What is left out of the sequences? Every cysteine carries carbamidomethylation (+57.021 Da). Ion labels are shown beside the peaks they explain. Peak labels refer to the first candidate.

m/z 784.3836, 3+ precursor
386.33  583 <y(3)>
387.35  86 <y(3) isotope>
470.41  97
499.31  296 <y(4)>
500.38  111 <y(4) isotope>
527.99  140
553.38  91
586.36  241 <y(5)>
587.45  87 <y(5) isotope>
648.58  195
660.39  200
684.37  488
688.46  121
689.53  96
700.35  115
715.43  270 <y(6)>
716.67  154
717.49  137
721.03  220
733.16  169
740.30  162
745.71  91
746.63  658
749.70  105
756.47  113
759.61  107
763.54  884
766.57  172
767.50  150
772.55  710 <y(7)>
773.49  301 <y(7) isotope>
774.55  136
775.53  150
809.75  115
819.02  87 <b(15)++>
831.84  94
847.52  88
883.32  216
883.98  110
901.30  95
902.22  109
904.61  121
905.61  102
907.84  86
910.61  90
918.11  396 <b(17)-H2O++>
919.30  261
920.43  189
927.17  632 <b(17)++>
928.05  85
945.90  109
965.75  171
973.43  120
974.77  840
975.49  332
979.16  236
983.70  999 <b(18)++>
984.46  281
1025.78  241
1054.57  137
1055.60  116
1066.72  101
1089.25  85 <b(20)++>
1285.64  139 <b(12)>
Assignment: DGCEGTIKPDIVFFGESLPNR (almost certain, 99%)
Modified residues: only the fixed ones
Calculated mass: 2350.1263 Da
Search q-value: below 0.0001
Measured neutral mass: 2350.129 Da

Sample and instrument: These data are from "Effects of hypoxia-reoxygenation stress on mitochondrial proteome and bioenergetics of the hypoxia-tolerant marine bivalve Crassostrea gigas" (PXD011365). Taxon: Magallana gigas. The sample: material: gill mitochondria; extract: phosphoprotein-enriched mitochondrial proteins. The peptides result from digestion with trypsin. The method of fragmentation was CID. Fragment masses are of low resolution, good to about 0.5 m/z.